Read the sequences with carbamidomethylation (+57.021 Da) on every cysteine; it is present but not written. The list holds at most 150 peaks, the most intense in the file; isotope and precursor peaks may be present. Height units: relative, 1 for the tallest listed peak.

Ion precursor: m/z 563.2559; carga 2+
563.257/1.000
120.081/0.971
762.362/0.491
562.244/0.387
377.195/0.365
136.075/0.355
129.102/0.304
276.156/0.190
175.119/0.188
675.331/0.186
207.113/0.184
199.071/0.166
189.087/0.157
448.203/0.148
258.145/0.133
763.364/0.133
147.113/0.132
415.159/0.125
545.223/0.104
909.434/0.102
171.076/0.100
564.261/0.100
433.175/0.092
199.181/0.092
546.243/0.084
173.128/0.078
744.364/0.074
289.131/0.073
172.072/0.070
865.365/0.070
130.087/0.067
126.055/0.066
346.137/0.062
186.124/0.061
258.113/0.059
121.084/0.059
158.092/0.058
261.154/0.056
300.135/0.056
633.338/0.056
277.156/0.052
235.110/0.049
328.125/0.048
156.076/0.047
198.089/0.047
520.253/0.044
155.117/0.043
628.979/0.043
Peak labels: 147.113 y1 | 276.156 y2 | 448.203 y4 | 675.331 y6 | 762.362 y7 | 909.434 y8 | 129.102 y1-H2O | 130.087 y1-NH3 | 258.145 y2-H2O | 545.223 y5-NH3 | 199.071 b2-H2O | 346.137 b3-H2O | 433.175 b4-H2O | 189.087 a2 | 563.257 parent²⁺ | 172.072 int. NG | 207.113 int. SF-CO | 235.110 int. SF | 120.081 imm F | 121.084 imm F isotope | 277.156 y2 isotope | 763.364 y7 isotope
Proposed peptide: ESFSINGDEK
Confidence in the match: 99%
Calculated monoisotopic mass: 1124.4986 Da
Precursor error: -1.2 ppm
Intensity explained: 64%
Neutral mass: 1124.497 Da

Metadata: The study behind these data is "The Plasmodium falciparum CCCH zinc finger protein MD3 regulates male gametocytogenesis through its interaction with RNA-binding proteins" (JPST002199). Conditions of this sample: organism: Plasmodium falciparum. The protein sample was treated with trypsin for digestion. The spectra were recorded with HCD fragmentation.